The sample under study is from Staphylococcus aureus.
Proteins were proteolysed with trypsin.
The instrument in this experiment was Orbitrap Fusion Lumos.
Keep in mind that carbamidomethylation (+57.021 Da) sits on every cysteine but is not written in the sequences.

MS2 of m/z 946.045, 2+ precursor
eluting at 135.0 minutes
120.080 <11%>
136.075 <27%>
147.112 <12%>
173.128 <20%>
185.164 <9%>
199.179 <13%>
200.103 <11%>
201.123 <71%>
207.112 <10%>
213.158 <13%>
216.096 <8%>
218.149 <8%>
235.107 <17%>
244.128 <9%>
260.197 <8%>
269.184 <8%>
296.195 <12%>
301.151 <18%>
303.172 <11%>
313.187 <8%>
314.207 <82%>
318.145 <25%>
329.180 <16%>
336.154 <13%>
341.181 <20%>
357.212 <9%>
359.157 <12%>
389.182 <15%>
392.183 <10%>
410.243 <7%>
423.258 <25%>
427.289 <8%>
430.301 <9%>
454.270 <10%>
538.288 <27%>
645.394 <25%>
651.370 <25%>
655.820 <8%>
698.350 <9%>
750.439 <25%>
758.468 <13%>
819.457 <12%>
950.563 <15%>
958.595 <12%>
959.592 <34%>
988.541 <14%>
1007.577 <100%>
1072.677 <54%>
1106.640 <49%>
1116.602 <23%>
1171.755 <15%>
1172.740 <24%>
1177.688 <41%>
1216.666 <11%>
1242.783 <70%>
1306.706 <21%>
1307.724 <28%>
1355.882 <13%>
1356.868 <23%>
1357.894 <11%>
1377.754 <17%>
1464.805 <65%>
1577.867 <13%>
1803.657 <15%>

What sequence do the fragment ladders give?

The 2+ precursor ion, m/z 946.045, has neutral mass 1890.075 Da.

Here is the y series, read from the C-terminus and starting from water plus a proton (19.018):
y1 147.112: +128.094 = K
y2 260.197: +113.085 = L/I
y3 423.258: +163.061 = Y
y4 538.288: +115.030 = D
y5 651.370: +113.082 = L/I
y6 750.439: +99.069 = V
y8 950.563: +200.124 = possibly L/I + S, or T + V (order not shown)
y9 1007.577: +57.014 = G
y10 1106.640: +99.063 = V
y11 1177.688: +71.048 = A
y13 1377.754: +200.066 = possibly A + E (order not shown)
y14 1464.805: +87.051 = S
Beyond the last y ion, up to the whole peptide (MH+): 426.28 = residues left unassigned

b ladder from the N-terminus, baseline proton = 1.007:
b2 201.123: +200.116 = possibly L/I + S, or T + V (order not shown)
b3 314.207: +113.084 = L/I
b4 427.289: +113.082 = L/I

The steps fix <gap 200.116>LLS<gap 200.066>AVG<gap 200.124>VLDYLK, where a mass stands for residues that they leave open. L is written for L/I.

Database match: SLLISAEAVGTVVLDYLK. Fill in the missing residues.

200.116: SL, 200.116 by calculation
200.066: AE, 200.080 by calculation
200.124: TV, 200.116 by calculation
Whole peptide: calculated 1890.071 Da, measured 1890.075.

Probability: 0.99
Ion assignments:
m/z 147.112: y1
m/z 260.197: y2
m/z 423.258: y3
m/z 538.288: y4
m/z 651.370: y5
m/z 750.439: y6
m/z 950.563: y8
m/z 1007.577: y9
m/z 1106.640: y10
m/z 1177.688: y11
m/z 1306.706: y12
m/z 1377.754: y13
m/z 1464.805: y14
m/z 1577.867: y15
m/z 201.123: b2
m/z 314.207: b3
m/z 427.289: b4
m/z 296.195: b3-18
m/z 173.128: a2
m/z 185.164: internal VL-28
m/z 213.158: internal VL
m/z 329.180: internal AVGT
m/z 357.212: internal VGTV
m/z 359.157: internal SAEA
m/z 392.183: internal LDY
m/z 136.075: immonium Y
Probably co-isolated: AYTAQIAVLSILSQIVAK, charge 2, m/z 945.06; its peaks: y2 218.149, b2 235.107, b3 336.154, y4 430.301, y6 645.394, y9 958.595